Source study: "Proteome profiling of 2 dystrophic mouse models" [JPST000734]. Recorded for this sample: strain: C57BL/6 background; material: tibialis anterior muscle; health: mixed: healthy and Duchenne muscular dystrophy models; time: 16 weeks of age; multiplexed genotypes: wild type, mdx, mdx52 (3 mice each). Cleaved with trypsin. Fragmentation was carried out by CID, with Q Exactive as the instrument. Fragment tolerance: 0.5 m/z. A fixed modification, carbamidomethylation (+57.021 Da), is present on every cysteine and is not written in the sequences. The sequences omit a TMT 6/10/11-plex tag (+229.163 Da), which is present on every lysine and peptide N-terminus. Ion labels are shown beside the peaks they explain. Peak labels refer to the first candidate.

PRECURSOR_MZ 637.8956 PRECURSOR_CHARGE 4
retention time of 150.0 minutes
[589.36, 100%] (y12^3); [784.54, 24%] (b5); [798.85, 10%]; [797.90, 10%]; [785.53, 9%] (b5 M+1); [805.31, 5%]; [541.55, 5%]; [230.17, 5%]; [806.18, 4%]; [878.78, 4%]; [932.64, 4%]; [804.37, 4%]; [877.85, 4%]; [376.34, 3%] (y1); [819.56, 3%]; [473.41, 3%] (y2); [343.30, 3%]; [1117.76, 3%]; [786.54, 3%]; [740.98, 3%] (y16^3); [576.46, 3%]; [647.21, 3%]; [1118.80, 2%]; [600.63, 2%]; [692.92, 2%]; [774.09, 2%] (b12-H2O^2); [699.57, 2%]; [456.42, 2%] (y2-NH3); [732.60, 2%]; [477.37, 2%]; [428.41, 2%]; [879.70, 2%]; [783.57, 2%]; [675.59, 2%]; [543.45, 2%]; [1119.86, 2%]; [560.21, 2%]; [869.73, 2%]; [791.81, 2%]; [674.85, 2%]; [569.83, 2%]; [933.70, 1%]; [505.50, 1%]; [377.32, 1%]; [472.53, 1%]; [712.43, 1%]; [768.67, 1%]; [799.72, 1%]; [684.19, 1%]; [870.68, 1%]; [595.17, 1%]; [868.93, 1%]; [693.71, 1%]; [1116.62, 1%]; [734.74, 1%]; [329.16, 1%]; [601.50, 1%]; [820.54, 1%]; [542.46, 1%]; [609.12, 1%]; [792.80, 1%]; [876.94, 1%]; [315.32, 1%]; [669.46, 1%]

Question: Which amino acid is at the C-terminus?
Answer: Lysine (K).

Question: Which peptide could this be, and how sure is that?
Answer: VVIQDPYRLPGPPGKPK
Certainty: 0.99